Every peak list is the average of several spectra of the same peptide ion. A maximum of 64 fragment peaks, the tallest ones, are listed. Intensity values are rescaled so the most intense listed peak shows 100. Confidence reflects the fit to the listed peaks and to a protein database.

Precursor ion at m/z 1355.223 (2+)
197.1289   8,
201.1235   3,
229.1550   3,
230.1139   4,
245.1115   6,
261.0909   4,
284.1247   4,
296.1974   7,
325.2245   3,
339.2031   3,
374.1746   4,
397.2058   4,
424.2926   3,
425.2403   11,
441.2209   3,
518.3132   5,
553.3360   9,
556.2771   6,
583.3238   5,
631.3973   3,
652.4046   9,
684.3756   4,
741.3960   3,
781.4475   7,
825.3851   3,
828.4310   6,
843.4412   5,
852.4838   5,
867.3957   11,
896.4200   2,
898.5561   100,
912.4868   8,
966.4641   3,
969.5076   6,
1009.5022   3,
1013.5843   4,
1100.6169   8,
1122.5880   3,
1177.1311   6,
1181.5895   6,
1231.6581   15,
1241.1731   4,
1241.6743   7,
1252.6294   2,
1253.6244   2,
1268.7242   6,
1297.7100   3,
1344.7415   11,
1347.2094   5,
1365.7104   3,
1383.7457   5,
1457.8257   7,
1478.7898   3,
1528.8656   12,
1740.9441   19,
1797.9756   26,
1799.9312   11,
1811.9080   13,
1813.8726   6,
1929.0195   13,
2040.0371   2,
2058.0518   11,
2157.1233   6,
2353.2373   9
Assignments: y4 = 518.3132; y5 = 631.3973; y8 = 898.5561; y9 = 1013.5843; y10 = 1100.6169; y11 = 1231.6581; y12 = 1344.7415; y13 = 1457.8257; y14 = 1528.8656; y16 = 1740.9441; y17 = 1797.9756; y18 = 1929.0195; y19 = 2058.0518; y20 = 2157.1233; y22 = 2353.2373; y22^2 = 1177.1311; y23^2 = 1241.1731; y24^2 = 1297.7100; b5 = 553.3360; b6 = 652.4046; b7 = 781.4475; b8 = 912.4868; b9 = 969.5076; b11 = 1181.5895; b12 = 1252.6294; b13 = 1365.7104; b14 = 1478.7898; b17 = 1811.9080; y19-18 = 2040.0371; b3-18 = 339.2031; a2 = 201.1235; PV internal = 197.1289; EM internal = 261.0909; PDA internal = 284.1247; PVV internal = 296.1974; KPV internal = 325.2245; PDAL internal = 397.2058; KPVV internal = 424.2926; PVVE internal = 425.2403; PVVEM internal = 556.2771; y23^2 13C = 1241.6743; b12 13C = 1253.6244
Candidate sequences:
  DLKPVVEMGPDALIMSDPGLIMLVR	99%
PTMs: none | Elemental formula: C120H205N29O35S3 | Calculated monoisotopic mass: 2708.4315 Da | Intensity explained: 79% | From protein: tRNA hydroxylation protein P (trhP, P76403) | Taxon: Escherichia coli | Order not fixed by the main ion series: P4-V5, P10-D11, P18-L20, M22-R25

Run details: The sample is from Escherichia coli. Dissociation method: HCD.